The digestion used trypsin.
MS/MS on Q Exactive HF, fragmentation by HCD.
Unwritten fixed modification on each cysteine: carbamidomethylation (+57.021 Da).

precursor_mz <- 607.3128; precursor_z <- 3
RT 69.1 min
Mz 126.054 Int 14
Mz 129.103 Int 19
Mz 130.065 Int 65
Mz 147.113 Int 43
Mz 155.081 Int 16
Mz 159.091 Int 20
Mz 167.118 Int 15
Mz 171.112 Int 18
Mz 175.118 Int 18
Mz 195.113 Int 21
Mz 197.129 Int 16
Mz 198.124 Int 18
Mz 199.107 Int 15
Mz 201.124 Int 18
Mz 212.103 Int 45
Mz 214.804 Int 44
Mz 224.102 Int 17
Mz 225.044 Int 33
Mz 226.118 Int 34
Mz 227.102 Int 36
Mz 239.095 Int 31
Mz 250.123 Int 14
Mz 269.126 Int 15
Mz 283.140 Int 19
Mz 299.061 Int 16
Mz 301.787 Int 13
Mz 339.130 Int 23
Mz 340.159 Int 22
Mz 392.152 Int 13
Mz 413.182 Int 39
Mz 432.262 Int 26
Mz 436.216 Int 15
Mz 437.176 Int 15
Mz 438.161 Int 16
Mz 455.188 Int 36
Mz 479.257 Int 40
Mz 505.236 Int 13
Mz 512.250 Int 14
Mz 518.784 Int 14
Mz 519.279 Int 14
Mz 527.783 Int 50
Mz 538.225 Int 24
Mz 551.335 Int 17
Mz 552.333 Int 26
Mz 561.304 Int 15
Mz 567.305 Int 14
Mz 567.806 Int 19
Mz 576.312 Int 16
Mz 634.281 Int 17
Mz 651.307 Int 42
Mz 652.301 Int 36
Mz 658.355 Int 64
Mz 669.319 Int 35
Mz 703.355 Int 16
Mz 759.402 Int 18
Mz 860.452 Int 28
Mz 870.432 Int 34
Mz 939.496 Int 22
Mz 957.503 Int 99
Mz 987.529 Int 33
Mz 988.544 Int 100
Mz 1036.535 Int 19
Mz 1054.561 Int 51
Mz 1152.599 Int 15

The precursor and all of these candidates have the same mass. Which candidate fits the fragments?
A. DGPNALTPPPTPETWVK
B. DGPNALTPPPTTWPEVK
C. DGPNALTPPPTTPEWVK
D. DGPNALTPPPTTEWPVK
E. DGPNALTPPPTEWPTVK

C
Ion types: b and y; matched: 11 for A, 11 for B, 13 for C, 11 for D and 10 for E.

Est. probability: 99%
Marked peaks: y_1 = 147.113, y_3 = 432.262, y_4 = 561.304, y_5 = 658.355, y_6 = 759.402, y_7 = 860.452, y_8 = 957.503, y_8++ = 479.257, y_9 = 1054.561, y_9++ = 527.783, y_10++ = 576.312, b_5 = 455.188, b_7 = 669.319, y_1-H2O = 129.103, y_8-H2O = 939.496, y_9-H2O = 1036.535, y_9-H2O++ = 518.784, y_10-H2O++ = 567.305, b_5-H2O = 437.176, b_5-NH3 = 438.161, b_7-H2O = 651.307, b_7-NH3 = 652.301, internal-GP = 155.081, internal-PP-CO = 167.118, internal-TP-CO = 171.112, internal-PP = 195.113, internal-TP = 199.107, internal-PN = 212.103, internal-PE = 227.102, internal-GPN = 269.126, internal-PNA = 283.140, internal-GPNA = 340.159, internal-PEW = 413.182, internal-PEWV = 512.250, imm W = 159.091, y_10-H2O++ 13C = 567.806